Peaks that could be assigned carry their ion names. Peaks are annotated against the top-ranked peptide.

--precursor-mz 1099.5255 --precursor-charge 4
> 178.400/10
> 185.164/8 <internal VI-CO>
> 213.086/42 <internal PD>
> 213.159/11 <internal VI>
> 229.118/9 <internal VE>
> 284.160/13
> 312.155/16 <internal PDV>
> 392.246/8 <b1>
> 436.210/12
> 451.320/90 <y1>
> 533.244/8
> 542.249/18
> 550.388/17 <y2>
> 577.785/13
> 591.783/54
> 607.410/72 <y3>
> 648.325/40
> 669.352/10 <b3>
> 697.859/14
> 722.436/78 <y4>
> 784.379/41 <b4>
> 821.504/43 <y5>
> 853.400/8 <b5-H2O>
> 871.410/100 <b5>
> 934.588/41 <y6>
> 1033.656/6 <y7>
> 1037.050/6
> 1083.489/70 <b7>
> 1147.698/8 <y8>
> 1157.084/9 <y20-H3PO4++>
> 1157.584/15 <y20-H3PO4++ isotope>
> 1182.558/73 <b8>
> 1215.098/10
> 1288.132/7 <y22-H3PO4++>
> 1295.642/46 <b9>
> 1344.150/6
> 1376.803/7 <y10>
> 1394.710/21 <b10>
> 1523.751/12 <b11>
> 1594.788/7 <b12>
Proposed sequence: (tmtpro)-SYNDSPDVIVEAQFDGS(ph)DSEDGHGITQNVLVDGVK(tmtpro)
Certainty: tentative, 50%
Also possible: (tmtpro)-SYNDSPDVIVEAQFDGSDS(ph)EDGHGITQNVLVDGVK(tmtpro), tentative, 45%
Too few site-determining ions to place the modification firmly.
Protein match: DIS3-like exonuclease 2 (DIS3L2, Q8IYB7); Location: 157-191; Species: Homo sapiens

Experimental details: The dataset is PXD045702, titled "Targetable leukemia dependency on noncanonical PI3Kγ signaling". Sample: Homo sapiens. Peptides were produced with trypsin as the protease. Measured on Orbitrap Fusion Lumos (HCD).